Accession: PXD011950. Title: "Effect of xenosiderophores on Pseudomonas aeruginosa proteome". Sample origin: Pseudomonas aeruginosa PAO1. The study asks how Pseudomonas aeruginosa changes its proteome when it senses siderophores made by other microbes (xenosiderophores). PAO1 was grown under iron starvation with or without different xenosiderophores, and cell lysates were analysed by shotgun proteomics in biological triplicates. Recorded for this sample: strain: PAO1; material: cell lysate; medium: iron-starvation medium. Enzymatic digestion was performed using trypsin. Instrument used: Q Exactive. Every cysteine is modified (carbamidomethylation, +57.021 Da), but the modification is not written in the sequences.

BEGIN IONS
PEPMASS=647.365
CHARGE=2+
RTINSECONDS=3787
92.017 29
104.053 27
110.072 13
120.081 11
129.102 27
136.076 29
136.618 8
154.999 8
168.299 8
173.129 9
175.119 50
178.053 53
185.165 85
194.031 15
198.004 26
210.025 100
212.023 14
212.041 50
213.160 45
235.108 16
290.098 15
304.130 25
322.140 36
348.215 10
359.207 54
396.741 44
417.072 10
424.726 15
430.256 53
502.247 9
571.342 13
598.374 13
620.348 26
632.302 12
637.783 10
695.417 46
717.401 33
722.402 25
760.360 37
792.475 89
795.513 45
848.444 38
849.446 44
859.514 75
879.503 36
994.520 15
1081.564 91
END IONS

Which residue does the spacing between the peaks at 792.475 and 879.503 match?
The step is 87.028; serine (S) has residue mass 87.032 and matches it.

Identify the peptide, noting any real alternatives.
1) VISDSPPPAAIAR [99%]

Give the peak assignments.
175.12: y1, 598.37: y6, 695.42: y7, 348.22: y7(2+), 792.48: y8, 396.74: y8(2+), 879.50: y9, 994.52: y10, 1081.56: y11, 213.16: b2, 502.25: b5, 185.17: a2, 290.10: SDS internal

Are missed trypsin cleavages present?
No.

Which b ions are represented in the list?
b2 and b5.

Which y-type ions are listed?
y1, y6, y7, y8, y9, y10 and y11.

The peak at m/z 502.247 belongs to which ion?
That peak, m/z 502.247, is b5: the first 5 residues (VISDS), charge 1+.